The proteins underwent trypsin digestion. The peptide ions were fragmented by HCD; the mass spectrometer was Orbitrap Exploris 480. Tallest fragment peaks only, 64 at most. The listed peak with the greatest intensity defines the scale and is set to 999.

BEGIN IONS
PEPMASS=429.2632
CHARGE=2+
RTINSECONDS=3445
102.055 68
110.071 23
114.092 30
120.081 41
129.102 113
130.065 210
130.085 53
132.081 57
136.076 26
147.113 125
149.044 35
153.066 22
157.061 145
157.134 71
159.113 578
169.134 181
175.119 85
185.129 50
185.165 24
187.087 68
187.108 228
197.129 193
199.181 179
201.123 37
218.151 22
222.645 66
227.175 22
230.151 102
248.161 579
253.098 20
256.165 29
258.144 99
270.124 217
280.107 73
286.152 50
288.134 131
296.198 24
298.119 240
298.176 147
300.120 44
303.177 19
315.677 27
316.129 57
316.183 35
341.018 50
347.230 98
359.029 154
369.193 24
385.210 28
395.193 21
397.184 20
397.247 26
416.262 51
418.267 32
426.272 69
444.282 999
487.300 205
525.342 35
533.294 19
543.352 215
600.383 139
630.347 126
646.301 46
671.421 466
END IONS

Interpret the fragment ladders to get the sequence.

With m/z 429.2632 and charge 2+, the precursor has a neutral mass of 856.512 Da.

Reading the y ions from the C-terminus, with water plus a proton (19.018) as the start:
y1 175.119: +156.101 = R
y2 303.177: +128.058 = Q
y3 416.262: +113.085 = L/I
y4 487.300: +71.038 = A
y5 600.383: +113.083 = L/I
y6 671.421: +71.038 = A
Whole peptide (MH+) minus the last y ion: 186.10 = a gap (could be W, or S + V, in either order)

b series from the N-terminal end, starting value H+ (1.007):
b2 187.108: +186.101 = a gap (could be S + V, in either order)
b3 258.144: +71.036 = A

Reading, N- to C-terminus: {186.101}ALALQR (unresolved stretches are given as masses). I and L are not distinguished.

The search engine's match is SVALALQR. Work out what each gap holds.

186.101 = SV (calculated 186.100)
The whole peptide comes to 856.513 Da, against 856.512 measured.

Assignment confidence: 99%
Annotation:
a2 159.113
y1 175.119
b2 187.108
a3 230.151
internal-ALA 256.165
b3 258.144
y2-NH3 286.152
y2 303.177
y3 416.262
internal-LALQ 426.272
y4 487.300
y5 600.383
y6 671.421